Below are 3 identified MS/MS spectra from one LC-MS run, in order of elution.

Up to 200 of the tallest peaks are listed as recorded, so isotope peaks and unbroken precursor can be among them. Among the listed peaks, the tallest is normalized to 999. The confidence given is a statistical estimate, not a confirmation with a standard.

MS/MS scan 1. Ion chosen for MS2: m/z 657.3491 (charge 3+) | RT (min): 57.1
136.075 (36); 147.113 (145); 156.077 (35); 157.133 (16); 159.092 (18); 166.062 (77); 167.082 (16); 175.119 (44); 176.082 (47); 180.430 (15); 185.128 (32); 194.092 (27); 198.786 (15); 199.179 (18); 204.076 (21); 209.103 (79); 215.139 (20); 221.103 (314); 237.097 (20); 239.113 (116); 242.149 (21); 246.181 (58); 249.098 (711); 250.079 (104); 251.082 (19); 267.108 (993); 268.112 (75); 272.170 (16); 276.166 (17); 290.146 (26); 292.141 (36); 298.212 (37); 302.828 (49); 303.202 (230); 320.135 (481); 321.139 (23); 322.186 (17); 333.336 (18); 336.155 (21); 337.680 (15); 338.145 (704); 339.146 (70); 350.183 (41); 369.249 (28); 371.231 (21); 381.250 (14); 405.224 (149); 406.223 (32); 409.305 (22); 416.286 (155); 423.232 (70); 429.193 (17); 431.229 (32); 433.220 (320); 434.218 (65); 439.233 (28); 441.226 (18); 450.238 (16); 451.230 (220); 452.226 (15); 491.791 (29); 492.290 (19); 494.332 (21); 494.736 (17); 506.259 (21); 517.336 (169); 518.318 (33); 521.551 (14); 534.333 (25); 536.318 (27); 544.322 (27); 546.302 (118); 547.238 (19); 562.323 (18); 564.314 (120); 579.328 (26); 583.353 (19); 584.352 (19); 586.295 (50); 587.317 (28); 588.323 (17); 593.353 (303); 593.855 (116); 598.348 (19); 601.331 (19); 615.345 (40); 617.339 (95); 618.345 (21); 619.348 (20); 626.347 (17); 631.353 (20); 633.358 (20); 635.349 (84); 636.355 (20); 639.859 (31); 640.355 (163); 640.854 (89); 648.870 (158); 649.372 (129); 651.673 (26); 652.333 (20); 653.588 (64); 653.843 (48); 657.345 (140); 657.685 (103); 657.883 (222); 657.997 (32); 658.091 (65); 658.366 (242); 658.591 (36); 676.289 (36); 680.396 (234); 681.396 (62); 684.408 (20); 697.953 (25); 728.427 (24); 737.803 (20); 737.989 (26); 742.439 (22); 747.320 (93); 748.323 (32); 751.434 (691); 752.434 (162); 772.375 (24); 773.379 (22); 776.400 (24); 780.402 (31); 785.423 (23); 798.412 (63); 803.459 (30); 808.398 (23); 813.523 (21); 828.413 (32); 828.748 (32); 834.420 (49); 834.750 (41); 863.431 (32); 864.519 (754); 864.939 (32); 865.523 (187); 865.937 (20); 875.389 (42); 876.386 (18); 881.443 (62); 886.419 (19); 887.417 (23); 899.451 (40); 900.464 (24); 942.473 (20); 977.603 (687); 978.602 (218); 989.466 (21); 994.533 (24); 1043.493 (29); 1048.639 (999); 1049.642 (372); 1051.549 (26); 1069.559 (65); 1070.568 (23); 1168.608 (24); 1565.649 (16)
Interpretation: AGLLDRVKELQAEQEDR - probable, 90%
Monoisotopic mass: 1969.0229 Da
Residues the ladder does not order: A1-L3, D5-E9, Q14-E15
Annotation:
| m/z | ion |
|---|---|
| 175.119 | y1 |
| 242.149 | b3 |
| 290.146 | y2 |
| 429.193 | y7-H2O^2 |
| 491.791 | b9^2 |
| 492.290 | b9^2 isotope |
| 494.736 | y8^2 |
| 547.238 | y4 |
| 651.673 | parent-NH3^3 |
| 657.345 | parent^3 |
| 657.685 | parent^3 isotope |
| 676.289 | y5 |
| 747.320 | y6 |
| 748.323 | y6 isotope |
| 808.398 | y13^2 |
| 864.939 | y14^2 |
| 875.389 | y7 |
| 876.386 | y7 isotope |
Probably mixed in: EHALLAYTLGVK (2+, m/z 657.87): y1 147.113, y2 246.181, b2 267.108, y3 303.202, b3 338.145, y4 416.286, b4 451.230, y5 517.336, b5 564.314, b6 635.349, y6 680.396, y7 751.434, b7 798.412, y8 864.519, y9 977.603, y10 1048.639, b10 1069.559

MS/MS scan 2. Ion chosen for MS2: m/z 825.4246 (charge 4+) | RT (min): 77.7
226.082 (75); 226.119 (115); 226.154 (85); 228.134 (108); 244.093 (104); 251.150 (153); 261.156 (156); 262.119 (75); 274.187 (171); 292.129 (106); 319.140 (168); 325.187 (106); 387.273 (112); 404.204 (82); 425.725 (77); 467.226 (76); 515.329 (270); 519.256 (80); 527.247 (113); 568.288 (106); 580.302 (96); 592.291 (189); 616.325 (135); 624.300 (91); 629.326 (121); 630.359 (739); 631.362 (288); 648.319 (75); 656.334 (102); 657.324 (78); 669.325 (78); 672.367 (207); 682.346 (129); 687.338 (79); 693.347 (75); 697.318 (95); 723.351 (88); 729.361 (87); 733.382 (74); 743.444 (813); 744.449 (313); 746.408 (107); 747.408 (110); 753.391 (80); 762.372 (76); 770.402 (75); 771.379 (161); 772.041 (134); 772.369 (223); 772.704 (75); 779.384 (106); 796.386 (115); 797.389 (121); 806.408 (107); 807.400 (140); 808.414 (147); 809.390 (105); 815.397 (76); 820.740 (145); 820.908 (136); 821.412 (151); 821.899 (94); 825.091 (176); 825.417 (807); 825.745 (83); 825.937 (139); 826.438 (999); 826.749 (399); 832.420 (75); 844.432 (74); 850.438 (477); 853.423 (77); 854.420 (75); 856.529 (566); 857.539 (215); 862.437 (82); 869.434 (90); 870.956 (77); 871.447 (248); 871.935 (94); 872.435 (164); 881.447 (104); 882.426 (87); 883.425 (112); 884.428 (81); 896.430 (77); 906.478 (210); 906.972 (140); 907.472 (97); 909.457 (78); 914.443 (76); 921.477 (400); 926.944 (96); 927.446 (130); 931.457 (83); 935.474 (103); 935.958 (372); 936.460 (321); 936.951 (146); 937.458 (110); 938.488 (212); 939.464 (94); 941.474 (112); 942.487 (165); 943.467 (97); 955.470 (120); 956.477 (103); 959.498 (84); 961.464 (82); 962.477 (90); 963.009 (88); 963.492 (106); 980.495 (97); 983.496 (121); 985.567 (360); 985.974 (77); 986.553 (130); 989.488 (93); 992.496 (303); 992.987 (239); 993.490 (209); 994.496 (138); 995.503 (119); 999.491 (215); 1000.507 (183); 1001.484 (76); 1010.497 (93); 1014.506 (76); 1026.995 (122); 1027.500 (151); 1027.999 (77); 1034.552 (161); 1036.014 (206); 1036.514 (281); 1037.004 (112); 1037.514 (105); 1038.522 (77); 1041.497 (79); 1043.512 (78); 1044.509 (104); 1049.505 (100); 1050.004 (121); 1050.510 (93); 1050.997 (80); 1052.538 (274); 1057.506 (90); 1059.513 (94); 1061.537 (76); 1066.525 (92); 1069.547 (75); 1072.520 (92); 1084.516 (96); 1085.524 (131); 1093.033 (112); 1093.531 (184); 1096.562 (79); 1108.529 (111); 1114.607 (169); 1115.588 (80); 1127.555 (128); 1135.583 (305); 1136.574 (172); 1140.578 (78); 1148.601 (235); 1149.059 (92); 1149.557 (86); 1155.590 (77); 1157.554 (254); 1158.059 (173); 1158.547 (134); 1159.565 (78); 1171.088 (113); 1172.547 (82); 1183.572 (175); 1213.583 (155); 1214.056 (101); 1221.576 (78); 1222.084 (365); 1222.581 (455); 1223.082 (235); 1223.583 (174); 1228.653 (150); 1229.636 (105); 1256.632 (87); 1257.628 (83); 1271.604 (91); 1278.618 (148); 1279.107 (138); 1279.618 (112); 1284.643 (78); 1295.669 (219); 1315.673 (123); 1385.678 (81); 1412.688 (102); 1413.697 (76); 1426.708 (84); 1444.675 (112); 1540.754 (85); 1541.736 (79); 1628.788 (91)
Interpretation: TDKPRLEDKDDLDVTELSNEELLDQLVR - confident, 99%
Monoisotopic mass: 3297.6576 Da
Residues the ladder does not order: D2-D8, K9-D11, V27-R28
Annotation:
| m/z | ion |
|---|---|
| 226.082 | int(NE-H2O) |
| 226.154 | int(KP) |
| 244.093 | int(NE) |
| 274.187 | y2 |
| 387.273 | y3 |
| 515.329 | y4 |
| 624.300 | b16^3 |
| 630.359 | y5 |
| 631.362 | y5 isotope |
| 648.319 | b11-H2O^2 |
| 657.324 | b11^2 |
| 743.444 | y6 |
| 744.449 | y6 isotope |
| 762.372 | b13-H2O^2 |
| 770.402 | y13-H2O^2 |
| 771.379 | b13^2 |
| 772.041 | b20^3 |
| 772.369 | b20^3 isotope |
| 772.704 | b20^3 2nd isotope |
| 820.908 | b14^2 |
| 821.412 | y14-NH3^2 |
| 825.417 | parent^4 |
| 856.529 | y7 |
| 857.539 | y7 isotope |
| 862.437 | b15-H2O^2 |
| 870.956 | y15-NH3^2 |
| 871.447 | b15^2 |
| 926.944 | b16-H2O^2 |
| 927.446 | b16-NH3^2 |
| 935.958 | b16^2 |
| 936.460 | b16^2 isotope |
| 955.470 | b8 |
| 956.477 | b8 isotope |
| 983.496 | b17-H2O^2 |
| 985.567 | y8 |
| 992.496 | b17^2 |
| 1026.995 | b18-H2O^2 |
| 1027.500 | b18-H2O^2 isotope |
| 1027.999 | b18-H2O^2 2nd isotope |
| 1036.014 | b18^2 |
| 1036.514 | b18^2 isotope |
| 1066.525 | y27^3 |
| 1084.516 | b19-NH3^2 |
| 1093.033 | b19^2 |
| 1093.531 | b19^2 isotope |
| 1114.607 | y9 |
| 1149.059 | b20-NH3^2 |
| 1149.557 | b20-NH3^2 isotope |
| 1157.554 | b20^2 |
| 1158.059 | b20^2 isotope |
| 1213.583 | b21-NH3^2 |
| 1221.576 | y21-NH3^2 |
| 1222.084 | b21^2 |
| 1222.581 | b21^2 isotope |
| 1223.082 | b21^2 2nd isotope |
| 1223.583 | b21^2 3rd isotope |
| 1228.653 | y10 |
| 1278.618 | b22^2 |
| 1315.673 | y11 |
| 1426.708 | b12 |
| 1541.736 | b13 |

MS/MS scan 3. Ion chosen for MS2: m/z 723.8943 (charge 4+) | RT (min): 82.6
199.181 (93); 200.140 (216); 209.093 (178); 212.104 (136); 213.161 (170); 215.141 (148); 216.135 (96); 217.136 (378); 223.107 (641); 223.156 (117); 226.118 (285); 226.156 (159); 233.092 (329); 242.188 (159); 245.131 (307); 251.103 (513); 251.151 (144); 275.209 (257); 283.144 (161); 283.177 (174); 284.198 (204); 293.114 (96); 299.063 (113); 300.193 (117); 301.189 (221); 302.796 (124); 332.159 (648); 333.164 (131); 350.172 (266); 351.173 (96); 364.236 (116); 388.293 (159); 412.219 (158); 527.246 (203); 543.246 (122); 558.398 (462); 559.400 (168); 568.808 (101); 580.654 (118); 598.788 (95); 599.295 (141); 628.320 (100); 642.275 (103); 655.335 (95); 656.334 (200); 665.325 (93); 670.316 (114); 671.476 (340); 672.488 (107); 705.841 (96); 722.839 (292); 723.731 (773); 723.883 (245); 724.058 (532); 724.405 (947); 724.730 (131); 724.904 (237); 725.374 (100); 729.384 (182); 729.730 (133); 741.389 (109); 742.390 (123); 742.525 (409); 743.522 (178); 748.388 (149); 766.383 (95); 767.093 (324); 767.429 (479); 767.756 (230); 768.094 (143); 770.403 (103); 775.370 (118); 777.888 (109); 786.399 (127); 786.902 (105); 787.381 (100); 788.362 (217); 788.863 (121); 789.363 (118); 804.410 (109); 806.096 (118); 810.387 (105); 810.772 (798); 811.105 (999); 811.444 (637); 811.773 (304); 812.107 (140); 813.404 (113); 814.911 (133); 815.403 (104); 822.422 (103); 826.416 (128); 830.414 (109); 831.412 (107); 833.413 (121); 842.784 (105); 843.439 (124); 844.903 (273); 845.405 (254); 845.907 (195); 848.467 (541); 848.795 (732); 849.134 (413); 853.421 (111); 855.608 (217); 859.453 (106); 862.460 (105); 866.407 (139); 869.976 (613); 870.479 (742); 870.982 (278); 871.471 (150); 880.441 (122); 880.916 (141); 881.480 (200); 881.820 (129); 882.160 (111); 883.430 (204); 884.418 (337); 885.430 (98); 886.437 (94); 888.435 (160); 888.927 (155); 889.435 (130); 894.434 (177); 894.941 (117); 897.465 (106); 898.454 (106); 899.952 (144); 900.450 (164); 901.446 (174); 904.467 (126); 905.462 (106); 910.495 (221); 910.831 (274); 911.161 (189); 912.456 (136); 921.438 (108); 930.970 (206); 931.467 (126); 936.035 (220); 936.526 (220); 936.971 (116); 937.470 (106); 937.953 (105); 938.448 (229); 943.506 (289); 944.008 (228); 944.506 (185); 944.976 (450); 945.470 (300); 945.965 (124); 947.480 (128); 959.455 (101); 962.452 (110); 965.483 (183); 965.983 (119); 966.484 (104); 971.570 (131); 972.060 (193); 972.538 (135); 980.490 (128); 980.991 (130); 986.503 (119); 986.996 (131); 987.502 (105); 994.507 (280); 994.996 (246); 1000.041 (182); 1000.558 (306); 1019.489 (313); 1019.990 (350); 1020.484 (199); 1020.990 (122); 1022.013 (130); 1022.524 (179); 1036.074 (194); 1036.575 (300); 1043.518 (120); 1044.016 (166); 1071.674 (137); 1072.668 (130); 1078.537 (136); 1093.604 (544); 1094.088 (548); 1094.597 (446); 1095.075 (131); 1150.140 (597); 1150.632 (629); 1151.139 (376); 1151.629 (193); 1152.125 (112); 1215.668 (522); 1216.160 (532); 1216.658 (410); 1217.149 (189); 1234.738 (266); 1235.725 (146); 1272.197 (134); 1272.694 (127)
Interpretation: YSVIMLDEAHERTLYTDIAIGLLKK - confident, 99%
Monoisotopic mass: 2891.5467 Da
Residues the ladder does not order: H10-L14, T16-D17, G21-L22
Annotation:
| m/z | ion |
|---|---|
| 223.107 | a2 |
| 233.092 | b2-H2O |
| 251.103 | b2 |
| 275.209 | y2 |
| 284.198 | int(IGL) |
| 300.193 | int(SVI) |
| 332.159 | b3-H2O |
| 333.164 | b3-H2O isotope |
| 350.172 | b3 |
| 351.173 | b3 isotope |
| 388.293 | y3 |
| 558.398 | y5 |
| 559.400 | y5 isotope |
| 671.476 | y6 |
| 742.525 | y7 |
| 743.522 | y7 isotope |
| 767.093 | y20^3 |
| 767.429 | y20^3 isotope |
| 804.410 | b7-H2O |
| 810.772 | y21^3 |
| 811.105 | y21^3 isotope |
| 811.444 | y21^3 2nd isotope |
| 811.773 | y21^3 3rd isotope |
| 822.422 | b7 |
| 848.467 | y22^3 |
| 848.795 | y22^3 isotope |
| 849.134 | y22^3 2nd isotope |
| 855.608 | y8 |
| 881.480 | y23^3 |
| 881.820 | y23^3 isotope |
| 882.160 | y23^3 2nd isotope |
| 910.495 | y24^3 |
| 910.831 | y24^3 isotope |
| 911.161 | y24^3 2nd isotope |
| 936.035 | y16^2 |
| 971.570 | y17^2 |
| 1019.489 | b17^2 |
| 1019.990 | b17^2 isotope |
| 1020.484 | b17^2 2nd isotope |
| 1020.990 | b17^2 3rd isotope |
| 1036.074 | y18^2 |
| 1036.575 | y18^2 isotope |
| 1071.674 | y10 |
| 1072.668 | y10 isotope |
| 1093.604 | y19^2 |
| 1150.140 | y20^2 |
| 1150.632 | y20^2 isotope |
| 1151.139 | y20^2 2nd isotope |
| 1215.668 | y21^2 |
| 1216.160 | y21^2 isotope |
| 1216.658 | y21^2 2nd isotope |
| 1217.149 | y21^2 3rd isotope |
| 1234.738 | y11 |
| 1272.197 | y22^2 |
| 1272.694 | y22^2 isotope |

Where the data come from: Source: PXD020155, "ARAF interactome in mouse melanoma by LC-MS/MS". The sample comes from Mus musculus. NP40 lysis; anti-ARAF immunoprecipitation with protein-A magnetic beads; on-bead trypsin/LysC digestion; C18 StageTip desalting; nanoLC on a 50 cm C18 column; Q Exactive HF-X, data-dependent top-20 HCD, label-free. Experimental condition: strain: NRAS-mutated mouse melanoma cells; material: cultured melanoma cells; medium: HAM F-12 with 10% fetal bovine serum; extract: anti-ARAF immunoprecipitation, on-bead tryptic digest. Digestion: trypsin. Data were collected with HCD fragmentation on Q Exactive HF-X.